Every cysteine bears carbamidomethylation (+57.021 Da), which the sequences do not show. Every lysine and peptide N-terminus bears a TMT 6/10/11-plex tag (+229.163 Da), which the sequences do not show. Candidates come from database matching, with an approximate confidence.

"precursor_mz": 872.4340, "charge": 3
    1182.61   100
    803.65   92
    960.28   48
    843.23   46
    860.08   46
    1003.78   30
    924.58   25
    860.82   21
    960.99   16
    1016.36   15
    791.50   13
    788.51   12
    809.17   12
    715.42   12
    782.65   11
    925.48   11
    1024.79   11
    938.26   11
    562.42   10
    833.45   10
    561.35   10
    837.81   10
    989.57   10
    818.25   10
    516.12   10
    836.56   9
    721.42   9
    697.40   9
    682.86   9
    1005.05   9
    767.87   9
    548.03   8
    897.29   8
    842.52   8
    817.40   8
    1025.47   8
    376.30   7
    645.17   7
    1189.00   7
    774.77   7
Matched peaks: 897.29 y8; 715.42 b5; 682.86 b10^2+; 803.65 b12^2+ +QL; 860.08 b13^2+ +L; 960.28 b15^2+ +EA; 1003.78 b16^2+ +S; 697.40 y6 or b5-H2O; 924.58 b14^2+ or b7-NH3
Top candidate: GTAQQPEIYFQLLEASNNEYA
Certainty: 60%
Neutral mass: 2614.280 Da

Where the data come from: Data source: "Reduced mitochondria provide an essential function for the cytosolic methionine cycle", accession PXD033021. In terms of species, the sample is from Paratrimastix pyriformis. Conditions of this sample: material: cells; tmt channels: differential centrifugation subcellular fractions (LOPIT). The digestion used trypsin. The fragmentation method was CID, and the measurements were made on Orbitrap Fusion. Low-resolution MS/MS; allow 0.5 m/z on fragment masses.